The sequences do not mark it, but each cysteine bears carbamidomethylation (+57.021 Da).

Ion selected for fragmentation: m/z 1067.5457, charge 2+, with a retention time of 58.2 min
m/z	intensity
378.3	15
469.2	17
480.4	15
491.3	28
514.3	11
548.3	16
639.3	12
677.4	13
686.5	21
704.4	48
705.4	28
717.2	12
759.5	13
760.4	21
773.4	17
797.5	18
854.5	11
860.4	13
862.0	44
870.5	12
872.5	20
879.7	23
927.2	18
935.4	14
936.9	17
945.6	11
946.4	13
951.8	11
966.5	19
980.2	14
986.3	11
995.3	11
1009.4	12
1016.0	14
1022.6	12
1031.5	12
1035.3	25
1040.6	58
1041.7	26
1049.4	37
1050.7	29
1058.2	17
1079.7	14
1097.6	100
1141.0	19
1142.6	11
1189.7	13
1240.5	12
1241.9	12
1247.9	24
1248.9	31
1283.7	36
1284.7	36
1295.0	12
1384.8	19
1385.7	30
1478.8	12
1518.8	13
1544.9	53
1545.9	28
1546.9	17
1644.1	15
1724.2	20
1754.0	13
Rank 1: YVDLVCTWGPALLGHAHPK - 99%
Modifications: only the fixed ones; Precursor mass error: -2.9 ppm; Explained intensity: 35%; Bonds covered: 11 of 18; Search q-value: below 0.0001; Measured neutral mass: 2133.077 Da; Order not shown by the fragments: V2-D3, P10-A11, L13-A16, H17-K19
Marked peaks: 1097.6: y11, 1040.6: y10, 1544.9: y14, 1283.7: y12, 1284.7: y12 isotope, 491.3: b4, 1041.7: y10 isotope, 872.5: y8, 1384.8: y13, 378.3: b3, 1079.7: y11-H2O, 759.5: y7, 1754.0: b16, 1022.6: y10-H2O, 854.5: y8-H2O, 986.3: y18 2+

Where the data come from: The sample under study is from Cutibacterium granulosum DSM 20700. Enzyme: trypsin. Setup: Orbitrap Fusion Lumos, CID. Fragment tolerance: 0.5 m/z.